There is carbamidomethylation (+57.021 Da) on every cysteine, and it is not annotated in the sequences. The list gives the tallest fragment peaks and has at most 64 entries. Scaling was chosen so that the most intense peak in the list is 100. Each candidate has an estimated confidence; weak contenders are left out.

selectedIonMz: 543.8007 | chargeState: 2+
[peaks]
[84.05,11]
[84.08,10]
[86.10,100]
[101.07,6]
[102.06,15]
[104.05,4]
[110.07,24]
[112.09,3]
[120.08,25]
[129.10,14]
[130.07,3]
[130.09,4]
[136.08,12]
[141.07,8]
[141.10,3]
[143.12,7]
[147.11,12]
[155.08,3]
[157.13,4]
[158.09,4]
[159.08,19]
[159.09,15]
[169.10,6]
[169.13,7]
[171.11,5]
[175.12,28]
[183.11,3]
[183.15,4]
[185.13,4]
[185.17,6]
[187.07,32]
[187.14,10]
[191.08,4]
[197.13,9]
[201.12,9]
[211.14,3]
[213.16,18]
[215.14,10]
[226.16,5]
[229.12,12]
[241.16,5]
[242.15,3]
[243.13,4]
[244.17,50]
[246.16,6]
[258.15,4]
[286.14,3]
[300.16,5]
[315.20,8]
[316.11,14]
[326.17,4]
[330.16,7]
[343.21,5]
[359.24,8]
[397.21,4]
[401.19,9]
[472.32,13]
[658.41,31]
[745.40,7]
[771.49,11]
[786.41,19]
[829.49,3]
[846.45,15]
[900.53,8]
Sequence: GEELWLLAR
Confidence: 0.99
Modified residues: none
Calculated mass: 1085.5869 Da
Explained intensity: 44%
Organism: Streptomyces rimosus
Neutral mass: 1085.587 Da
Residues whose order the peaks leave open: G1-E2
Labelled peaks: 84.05 E-H2O immonium, 86.10 L/I immonium, 102.06 E immonium, 112.09 R-NH3 immonium, 158.09 y1-NH3, 159.08 a2, 159.09 W immonium, 175.12 y1, 187.07 b2, 246.16 y2, 316.11 b3, 359.24 y3, 472.32 y4, 658.41 y5, 771.49 y6, 900.53 y7

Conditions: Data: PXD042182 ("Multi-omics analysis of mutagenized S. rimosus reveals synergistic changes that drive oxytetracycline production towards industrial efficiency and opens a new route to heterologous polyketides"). Material from Streptomyces rimosus subsp. rimosus was analysed. Experimental condition: material: cells. The enzyme used for digestion was trypsin. Spectra from Q Exactive HF. Where isotope peaks gave a fragment's charge, it was converted to its singly charged m/z.